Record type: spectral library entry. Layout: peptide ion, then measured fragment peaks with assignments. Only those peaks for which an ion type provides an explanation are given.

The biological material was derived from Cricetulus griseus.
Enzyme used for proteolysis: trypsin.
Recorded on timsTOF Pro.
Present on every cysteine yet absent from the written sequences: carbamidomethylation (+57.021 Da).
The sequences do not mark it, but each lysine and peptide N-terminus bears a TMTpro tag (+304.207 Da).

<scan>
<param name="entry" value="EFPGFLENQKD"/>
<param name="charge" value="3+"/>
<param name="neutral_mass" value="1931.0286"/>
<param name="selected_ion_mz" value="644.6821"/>
<ms2>
<pt moz="120.082" abundance="100" ion="immonium F"/>
<pt moz="305.212" abundance="3" ion="cleaved tag"/>
<pt moz="434.256" abundance="21" ion="b1"/>
<pt moz="566.346" abundance="15" ion="y2"/>
<pt moz="581.322" abundance="35" ion="b2"/>
<pt moz="677.374" abundance="5" ion="y3-NH3"/>
<pt moz="735.395" abundance="59" ion="b4"/>
<pt moz="808.443" abundance="10" ion="y4"/>
<pt moz="854.467" abundance="17" ion="a5"/>
<pt moz="882.464" abundance="20" ion="b5"/>
</ms2>
</scan>
Conf.: 99%